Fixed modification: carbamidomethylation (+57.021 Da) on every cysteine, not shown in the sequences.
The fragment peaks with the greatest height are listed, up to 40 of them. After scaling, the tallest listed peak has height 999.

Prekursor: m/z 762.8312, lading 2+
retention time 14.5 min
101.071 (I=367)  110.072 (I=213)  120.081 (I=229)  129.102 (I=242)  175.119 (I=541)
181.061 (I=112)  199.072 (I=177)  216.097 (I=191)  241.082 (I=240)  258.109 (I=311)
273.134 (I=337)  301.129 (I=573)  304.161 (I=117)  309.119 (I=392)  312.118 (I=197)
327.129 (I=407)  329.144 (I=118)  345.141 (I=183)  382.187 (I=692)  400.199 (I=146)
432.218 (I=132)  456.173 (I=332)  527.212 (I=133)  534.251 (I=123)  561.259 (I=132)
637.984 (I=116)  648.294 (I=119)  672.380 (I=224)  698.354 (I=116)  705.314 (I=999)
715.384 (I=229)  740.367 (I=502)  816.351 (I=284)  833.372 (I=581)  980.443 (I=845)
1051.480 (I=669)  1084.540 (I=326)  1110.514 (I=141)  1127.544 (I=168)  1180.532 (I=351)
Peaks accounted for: y1 +R (175.119), y2 +E (304.161), y3 +Q (432.218), y4 +E (561.259), y5 +S (648.294), y6 +G (705.314), y7 +Q (833.372), y8 +F (980.443), y9 +A (1051.480), y10 +E (1180.532), b3 +ESQ (345.141), y7-NH3 (816.351), b2-H2O (199.072), b3-H2O (327.129), b4-H2O (456.173), b5-H2O (527.212), int SQ (216.097), int QE (258.109), int QEA (329.144), imm(Q) (101.071), imm(F) (120.081)
Proposed sequence: ESQEAFQGSEQER (high)
Modified residues: none; Elemental formula: C61H93N19O27; Monoisotopic mass: 1523.6488 Da; Share of listed intensity explained: 59%; Bond coverage: 10 of 12; From protein: peptidylprolyl isomerase (PHATRDRAFT_11022, B7FU48); Precursor neutral mass: 1523.648 Da; Order not fixed by the main ion series: E1-Q3

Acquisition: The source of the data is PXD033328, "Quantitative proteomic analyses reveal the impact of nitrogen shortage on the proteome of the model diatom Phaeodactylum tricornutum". Organism: Phaeodactylum tricornutum. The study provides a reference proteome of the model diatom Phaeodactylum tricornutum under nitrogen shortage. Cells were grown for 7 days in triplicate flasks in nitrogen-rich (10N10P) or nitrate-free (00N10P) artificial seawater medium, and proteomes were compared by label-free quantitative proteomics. Conditions of this sample: strain: Pt1 CCMP2561; material: cells; time: 7 days. The sample was digested using trypsin. Fragmentation: HCD; instrument: Q Exactive HF.